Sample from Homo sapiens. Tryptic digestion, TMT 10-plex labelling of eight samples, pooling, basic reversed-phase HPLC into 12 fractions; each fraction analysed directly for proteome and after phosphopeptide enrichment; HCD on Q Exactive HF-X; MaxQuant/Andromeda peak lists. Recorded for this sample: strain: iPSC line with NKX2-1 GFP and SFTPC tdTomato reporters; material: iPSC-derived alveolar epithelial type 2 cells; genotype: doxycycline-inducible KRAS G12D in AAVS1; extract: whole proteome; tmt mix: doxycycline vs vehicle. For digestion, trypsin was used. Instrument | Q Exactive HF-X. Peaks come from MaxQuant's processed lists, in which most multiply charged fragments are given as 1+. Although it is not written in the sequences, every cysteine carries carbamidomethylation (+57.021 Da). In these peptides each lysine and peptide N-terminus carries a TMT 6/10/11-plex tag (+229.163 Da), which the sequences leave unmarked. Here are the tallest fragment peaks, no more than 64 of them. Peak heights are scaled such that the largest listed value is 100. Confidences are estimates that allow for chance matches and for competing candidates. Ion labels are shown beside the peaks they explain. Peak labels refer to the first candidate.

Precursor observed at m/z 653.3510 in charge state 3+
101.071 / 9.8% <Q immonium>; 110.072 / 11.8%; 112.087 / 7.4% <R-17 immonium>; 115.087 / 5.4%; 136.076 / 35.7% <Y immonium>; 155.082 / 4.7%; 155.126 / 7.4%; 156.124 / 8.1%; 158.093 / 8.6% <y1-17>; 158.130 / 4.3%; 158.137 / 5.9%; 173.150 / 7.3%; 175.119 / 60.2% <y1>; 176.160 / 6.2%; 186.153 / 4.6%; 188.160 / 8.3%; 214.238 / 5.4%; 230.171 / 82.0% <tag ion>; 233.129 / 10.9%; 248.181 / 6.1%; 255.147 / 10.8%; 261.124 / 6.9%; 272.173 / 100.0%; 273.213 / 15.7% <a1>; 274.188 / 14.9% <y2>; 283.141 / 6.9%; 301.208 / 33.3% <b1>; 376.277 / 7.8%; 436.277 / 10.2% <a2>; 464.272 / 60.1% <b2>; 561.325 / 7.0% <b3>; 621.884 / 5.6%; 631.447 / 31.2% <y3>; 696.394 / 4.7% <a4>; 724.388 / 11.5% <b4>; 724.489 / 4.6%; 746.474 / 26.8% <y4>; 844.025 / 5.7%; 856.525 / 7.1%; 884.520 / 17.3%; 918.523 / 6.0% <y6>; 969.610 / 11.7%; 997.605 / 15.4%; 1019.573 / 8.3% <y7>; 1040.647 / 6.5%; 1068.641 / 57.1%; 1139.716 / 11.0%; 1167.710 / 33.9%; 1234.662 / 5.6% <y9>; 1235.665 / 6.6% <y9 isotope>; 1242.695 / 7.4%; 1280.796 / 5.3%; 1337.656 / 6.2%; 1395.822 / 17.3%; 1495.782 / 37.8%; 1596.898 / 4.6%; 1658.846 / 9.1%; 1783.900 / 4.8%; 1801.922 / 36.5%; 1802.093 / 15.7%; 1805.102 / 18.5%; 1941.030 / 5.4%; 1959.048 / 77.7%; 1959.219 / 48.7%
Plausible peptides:
#1 AYPYSQTGDDKVR, 99%
Calculated monoisotopic mass: 1957.0311 Da; Error: +0.0 ppm; Explained intensity: 39%; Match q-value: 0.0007; Protein: CCAAT/enhancer-binding protein zeta (CEBPZ, Q03701); Location: 493-505; Organism: Homo sapiens; Neutral mass: 1957.031 Da; Order taken from the database: S5-Q6, G8-D9